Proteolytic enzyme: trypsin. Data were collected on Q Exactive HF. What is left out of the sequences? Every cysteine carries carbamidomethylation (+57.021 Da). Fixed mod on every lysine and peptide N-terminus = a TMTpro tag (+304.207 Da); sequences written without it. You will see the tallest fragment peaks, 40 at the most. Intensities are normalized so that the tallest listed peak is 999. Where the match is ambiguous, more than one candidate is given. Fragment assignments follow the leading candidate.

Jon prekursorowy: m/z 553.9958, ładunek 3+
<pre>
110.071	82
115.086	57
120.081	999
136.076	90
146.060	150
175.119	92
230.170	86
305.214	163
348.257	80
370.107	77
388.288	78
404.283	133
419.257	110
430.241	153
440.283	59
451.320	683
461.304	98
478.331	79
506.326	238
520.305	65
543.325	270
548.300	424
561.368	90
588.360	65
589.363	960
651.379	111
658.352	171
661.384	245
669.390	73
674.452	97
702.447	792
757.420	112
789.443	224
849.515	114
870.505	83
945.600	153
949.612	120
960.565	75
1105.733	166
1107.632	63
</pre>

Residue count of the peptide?
Its length is 9 residues.

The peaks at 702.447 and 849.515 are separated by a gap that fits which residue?
The gap comes to 147.068. The residue that fits is phenylalanine (F), residue mass 147.068.

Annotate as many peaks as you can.
mz,ion
451.320,y1 +K
669.390,y2 +W(+31.99)
404.283,b1 +V
461.304,b2 +G
589.363,b3 +Q
702.447,b4 +I
849.515,b5 +F
651.379,y2-H2O
561.368,a3
674.452,a4
120.081,Imm-F
305.214,intact tag

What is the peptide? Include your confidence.
VGQIFAAW(+31.99)K
Match confidence: 0.85

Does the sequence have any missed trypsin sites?
Count: 0.